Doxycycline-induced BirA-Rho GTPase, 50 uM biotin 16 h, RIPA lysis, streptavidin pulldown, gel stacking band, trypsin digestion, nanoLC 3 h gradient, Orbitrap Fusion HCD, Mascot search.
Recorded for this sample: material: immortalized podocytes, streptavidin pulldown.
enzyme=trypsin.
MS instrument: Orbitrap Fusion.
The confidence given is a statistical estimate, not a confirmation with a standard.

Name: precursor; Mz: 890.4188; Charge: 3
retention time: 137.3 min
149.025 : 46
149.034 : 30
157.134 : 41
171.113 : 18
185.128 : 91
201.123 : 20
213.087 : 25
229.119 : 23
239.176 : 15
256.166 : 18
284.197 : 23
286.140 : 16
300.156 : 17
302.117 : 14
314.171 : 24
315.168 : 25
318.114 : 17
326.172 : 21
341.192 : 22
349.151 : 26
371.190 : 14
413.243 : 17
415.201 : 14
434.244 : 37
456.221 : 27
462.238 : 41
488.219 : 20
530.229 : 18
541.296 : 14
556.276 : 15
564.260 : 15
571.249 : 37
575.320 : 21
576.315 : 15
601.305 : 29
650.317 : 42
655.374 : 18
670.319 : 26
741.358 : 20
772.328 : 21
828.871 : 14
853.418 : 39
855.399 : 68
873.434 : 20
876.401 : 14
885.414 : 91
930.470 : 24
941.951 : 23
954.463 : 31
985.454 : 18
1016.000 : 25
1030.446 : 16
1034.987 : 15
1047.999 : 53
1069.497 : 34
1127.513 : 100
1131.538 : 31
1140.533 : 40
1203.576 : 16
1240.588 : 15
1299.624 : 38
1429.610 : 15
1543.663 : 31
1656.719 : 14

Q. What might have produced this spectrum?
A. LAVEGMVAELINC[+58.0055]QADVNAVDDHGK
Confidence: 99%

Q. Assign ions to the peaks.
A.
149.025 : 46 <unassigned>
149.034 : 30 <unassigned>
157.134 : 41 <a2>
171.113 : 18 <int AV>
185.128 : 91 <b2>
201.123 : 20 <int VE-CO>
213.087 : 25 <unassigned>
229.119 : 23 <int VE>
239.176 : 15 <unassigned>
256.166 : 18 <unassigned>
284.197 : 23 <b3>
286.140 : 16 <int VEG>
300.156 : 17 <int AVE>
302.117 : 14 <unassigned>
314.171 : 24 <int AEL>
315.168 : 25 <unassigned>
318.114 : 17 <int EGM>
326.172 : 21 <unassigned>
341.192 : 22 <y3>
349.151 : 26 <unassigned>
371.190 : 14 <unassigned>
413.243 : 17 <b4>
415.201 : 14 <unassigned>
434.244 : 37 <unassigned>
456.221 : 27 <y4>
462.238 : 41 <unassigned>
488.219 : 20 <unassigned>
530.229 : 18 <unassigned>
541.296 : 14 <unassigned>
556.276 : 15 <unassigned>
564.260 : 15 <unassigned>
571.249 : 37 <y5>
575.320 : 21 <unassigned>
576.315 : 15 <unassigned>
601.305 : 29 <b6>
650.317 : 42 <unassigned>
655.374 : 18 <unassigned>
670.319 : 26 <y6>
741.358 : 20 <y7>
772.328 : 21 <y14^2+>
828.871 : 14 <y15^2+>
853.418 : 39 <unassigned>
855.399 : 68 <y8>
873.434 : 20 <unassigned>
876.401 : 14 <y16-H2O^2+>
885.414 : 91 <y16^2+>
930.470 : 24 <unassigned>
941.951 : 23 <unassigned>
954.463 : 31 <y9>
985.454 : 18 <y18^2+>
1016.000 : 25 <unassigned>
1030.446 : 16 <unassigned>
1034.987 : 15 <y19^2+>
1047.999 : 53 <unassigned>
1069.497 : 34 <y10>
1127.513 : 100 <unassigned>
1131.538 : 31 <unassigned>
1140.533 : 40 <y11>
1203.576 : 16 <unassigned>
1240.588 : 15 <unassigned>
1299.624 : 38 <unassigned>
1429.610 : 15 <y13>
1543.663 : 31 <y14>
1656.719 : 14 <y15>

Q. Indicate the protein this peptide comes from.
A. Neurogenic locus notch homolog protein 2 (NOTCH2, Q04721), residues 1954 to 1978.

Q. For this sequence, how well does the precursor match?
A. That is an error of -4.8 ppm, since the calculated m/z is 890.4230.

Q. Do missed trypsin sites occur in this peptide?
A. It has none.